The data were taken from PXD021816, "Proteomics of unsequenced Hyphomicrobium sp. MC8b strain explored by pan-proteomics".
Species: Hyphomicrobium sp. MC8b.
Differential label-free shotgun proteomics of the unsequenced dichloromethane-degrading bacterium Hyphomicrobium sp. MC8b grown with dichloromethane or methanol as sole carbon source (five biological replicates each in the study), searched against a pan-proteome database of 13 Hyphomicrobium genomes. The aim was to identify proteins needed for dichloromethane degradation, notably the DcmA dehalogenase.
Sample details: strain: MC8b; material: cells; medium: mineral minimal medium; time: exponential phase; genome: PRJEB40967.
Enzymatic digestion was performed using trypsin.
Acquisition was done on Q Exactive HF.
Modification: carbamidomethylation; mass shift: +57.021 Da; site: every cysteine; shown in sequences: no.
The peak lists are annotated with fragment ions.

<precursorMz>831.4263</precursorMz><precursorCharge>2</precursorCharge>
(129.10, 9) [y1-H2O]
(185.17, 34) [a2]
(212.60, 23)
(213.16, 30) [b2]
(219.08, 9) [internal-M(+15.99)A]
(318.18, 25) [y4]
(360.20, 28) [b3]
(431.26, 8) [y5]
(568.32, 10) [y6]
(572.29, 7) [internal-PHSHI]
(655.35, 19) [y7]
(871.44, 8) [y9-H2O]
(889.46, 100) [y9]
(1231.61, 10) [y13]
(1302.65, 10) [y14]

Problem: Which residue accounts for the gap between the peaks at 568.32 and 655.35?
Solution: Gap of 87.03 observed, consistent with residue mass 87.03 for serine (S).

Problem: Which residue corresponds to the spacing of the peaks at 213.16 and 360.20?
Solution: They sit 147.04 apart, and that matches methionine (M) with oxidation (residue mass 147.04).

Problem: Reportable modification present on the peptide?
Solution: Yes, record oxidation on M3.

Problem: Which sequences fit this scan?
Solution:
- VIM(+15.99)AGGIDPHSHIGGGK, probability 0.99

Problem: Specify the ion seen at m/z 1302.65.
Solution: mz=1302.65; ion=y14; description=the last 14 residues (AGGIDPHSHIGGGK), charge 1+

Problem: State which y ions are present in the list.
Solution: y4, y5, y6, y7, y9, y13 and y14.

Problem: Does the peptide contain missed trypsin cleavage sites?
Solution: It has none.

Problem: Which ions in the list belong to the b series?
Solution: b2 and b3.